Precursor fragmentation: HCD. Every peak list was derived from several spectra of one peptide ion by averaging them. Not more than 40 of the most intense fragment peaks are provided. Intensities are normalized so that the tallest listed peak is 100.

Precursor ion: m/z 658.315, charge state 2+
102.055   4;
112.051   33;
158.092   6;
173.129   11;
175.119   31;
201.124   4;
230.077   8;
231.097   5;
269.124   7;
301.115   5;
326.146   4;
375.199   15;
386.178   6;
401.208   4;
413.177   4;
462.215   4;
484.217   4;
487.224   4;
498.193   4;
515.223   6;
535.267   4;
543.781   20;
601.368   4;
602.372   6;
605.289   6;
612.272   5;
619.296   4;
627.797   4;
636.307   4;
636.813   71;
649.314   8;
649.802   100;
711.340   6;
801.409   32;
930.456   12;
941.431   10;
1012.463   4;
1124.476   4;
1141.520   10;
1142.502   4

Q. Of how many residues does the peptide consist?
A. Residues: 11.

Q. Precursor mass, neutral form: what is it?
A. M = (m/z − 1.00728) × 2 = 1314.615 Da.

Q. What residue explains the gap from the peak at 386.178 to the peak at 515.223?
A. The gap amounts to 129.045; the matching residue is glutamate (E) at residue mass 129.043.

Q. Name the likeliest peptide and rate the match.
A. (+43.01)-GEREPVTEAER
Certainty: high, 99%
Not ruled out: none

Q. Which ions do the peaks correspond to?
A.
prec-NH3++: 649.802
y7+: 801.409
y1+: 175.119
y9++: 543.781
y3+: 375.199
y8+: 930.456
internal VT-CO: 173.129
b10+: 1141.520
b8+: 941.431
b2+: 230.077
prec-H2O++: 649.314
y5+: 605.289
y1-NH3+: 158.092
b4+: 515.223
b3+: 386.178
b6+: 711.340
b5+: 612.272
internal TE: 231.097
y7++: 401.208
b8-H2O++: 462.215
b10-NH3+: 1124.476
a4+: 487.224
b9+: 1012.463
internal VT: 201.124
b4-NH3+: 498.193
imm. E: 102.055
y9-NH3++: 535.267

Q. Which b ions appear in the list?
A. b2, b3, b4, b5, b6, b8, b9 and b10.

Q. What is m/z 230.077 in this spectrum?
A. Ion: b2+. m/z: 230.077. Corresponds to the first 2 residues (GE), charge 1+.

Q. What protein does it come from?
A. Macrodomain Ori protein (maoP, P0ADN2), residues 66 to 76.